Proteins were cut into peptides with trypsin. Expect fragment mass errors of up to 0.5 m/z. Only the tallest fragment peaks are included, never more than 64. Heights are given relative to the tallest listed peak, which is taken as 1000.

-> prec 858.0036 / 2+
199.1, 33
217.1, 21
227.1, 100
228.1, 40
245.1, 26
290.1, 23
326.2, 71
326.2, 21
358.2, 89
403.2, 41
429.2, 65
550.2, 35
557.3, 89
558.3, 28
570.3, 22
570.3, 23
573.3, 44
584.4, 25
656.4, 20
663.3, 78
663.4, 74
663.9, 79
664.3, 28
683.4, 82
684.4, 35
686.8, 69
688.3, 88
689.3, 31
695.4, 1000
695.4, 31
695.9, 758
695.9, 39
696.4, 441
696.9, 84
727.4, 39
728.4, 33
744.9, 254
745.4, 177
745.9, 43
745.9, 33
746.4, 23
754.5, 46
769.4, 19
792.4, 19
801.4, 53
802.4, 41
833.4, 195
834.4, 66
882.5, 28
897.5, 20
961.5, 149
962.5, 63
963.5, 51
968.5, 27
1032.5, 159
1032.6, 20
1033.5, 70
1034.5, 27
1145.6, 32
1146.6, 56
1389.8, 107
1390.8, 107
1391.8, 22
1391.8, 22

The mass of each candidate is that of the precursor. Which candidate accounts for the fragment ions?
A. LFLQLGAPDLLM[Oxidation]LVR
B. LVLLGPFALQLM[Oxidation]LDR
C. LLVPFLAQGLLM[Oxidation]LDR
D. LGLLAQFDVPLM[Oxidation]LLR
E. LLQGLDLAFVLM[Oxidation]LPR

(C)
Matches among the b and y ions: 2 for A, 8 for B, 19 for C, 2 for D and 4 for E.

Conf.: 99%
Fragment matches:
- y12 2+, 695.4
- y13 2+, 744.9
- y7, 833.4
- y9, 1032.5
- y8, 961.5
- y12, 1389.8
- y12 iso1, 1390.8
- b2, 227.1
- b6, 683.4
- y5, 663.3
- b3, 326.2
- y7 iso1, 834.4
- y8 iso1, 962.5
- y14 2+, 801.4
- b7, 754.5
- y10 2+, 573.3
- y3, 403.2
- b6 iso1, 684.4
- y4, 550.2
- a2, 199.1
- y10, 1145.6
- b8, 882.5
- b5, 570.3
- y2, 290.1